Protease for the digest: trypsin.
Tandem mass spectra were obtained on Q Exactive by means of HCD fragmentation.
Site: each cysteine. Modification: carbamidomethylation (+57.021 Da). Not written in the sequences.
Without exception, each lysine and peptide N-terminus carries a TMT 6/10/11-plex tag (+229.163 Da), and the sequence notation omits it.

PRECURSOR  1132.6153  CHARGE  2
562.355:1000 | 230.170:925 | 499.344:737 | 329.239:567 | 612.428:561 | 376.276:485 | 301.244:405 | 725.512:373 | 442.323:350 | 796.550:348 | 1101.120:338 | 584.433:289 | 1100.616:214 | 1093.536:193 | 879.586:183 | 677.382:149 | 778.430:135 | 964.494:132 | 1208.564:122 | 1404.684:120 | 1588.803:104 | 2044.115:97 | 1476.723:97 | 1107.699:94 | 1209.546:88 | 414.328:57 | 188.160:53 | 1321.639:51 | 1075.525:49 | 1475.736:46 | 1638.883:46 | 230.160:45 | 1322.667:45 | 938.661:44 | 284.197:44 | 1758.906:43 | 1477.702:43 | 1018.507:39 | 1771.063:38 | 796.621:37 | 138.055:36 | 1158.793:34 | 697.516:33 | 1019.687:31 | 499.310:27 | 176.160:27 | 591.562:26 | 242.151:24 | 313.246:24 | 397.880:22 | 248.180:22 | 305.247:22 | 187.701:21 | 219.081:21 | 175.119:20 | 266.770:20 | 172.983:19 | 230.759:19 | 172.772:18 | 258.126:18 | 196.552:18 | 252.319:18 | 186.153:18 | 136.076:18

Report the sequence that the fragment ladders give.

With a charge of 2+, the precursor at m/z 1132.6153 amounts to 2263.216 Da as a neutral molecule.

Stepping through the y ions from the C-terminus, beginning from water plus a proton (19.018):
y1 376.276: +357.258 = K(+229.16)
y2 562.355: +186.079 = W
y3 677.382: +115.027 = D
y4 778.430: +101.048 = T
y ion 964.494: +186.064 = a gap, perhaps W, or A + D, or E + G
y ion 1093.536: +129.042 = E
y ion 1208.564: +115.028 = D
y ion 1321.639: +113.075 = L/I
Beyond the last y ion, up to the whole peptide (MH+): 942.58 = a gap that this step does not resolve

Reading from the N-terminal end, the b series starts at a proton (1.007):
b1 329.239: +328.232 = V with the terminal +229.16
b2 442.323: +113.084 = L/I
b3 499.344: +57.021 = G
b4 612.428: +113.084 = L/I
b5 725.512: +113.084 = L/I
b6 796.550: +71.038 = A

From b 796.550, y 1321.639 and the neutral mass: 147.04 = M(+15.99)

What the steps support is VLGLLAM[+15.9949]LDE[186.064 Da]TDWK; they leave the rest open. Read L as L or I.

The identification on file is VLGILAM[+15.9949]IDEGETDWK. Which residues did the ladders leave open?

186.064 Da is GE, whose residues add up to 186.064.
The peptide's calculated mass is 2263.218 Da.

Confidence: 99%
Fragment matches:
219.081 → internal AM[+15.9949]
230.170 → tag ion
284.197 → internal LGI
301.244 → a1
329.239 → b1
376.276 → y1
414.328 → a2
442.323 → b2
499.344 → b3
562.355 → y2
584.433 → a4
612.428 → b4
677.382 → y3
697.516 → a5
725.512 → b5
778.430 → y4
796.550 → b6
879.586 → b7-CH4SO
964.494 → y6
1075.525 → y7-H2O
1093.536 → y7
1100.616 → p-CH4SO++
1101.120 → p-CH4SO++ isotope
1107.699 → b9-CH4SO
1208.564 → y8
1321.639 → y9
1404.684 → y10-CH4SO
1588.803 → y12-CH4SO
1638.883 → b14-CH4SO
1758.906 → y14-CH4SO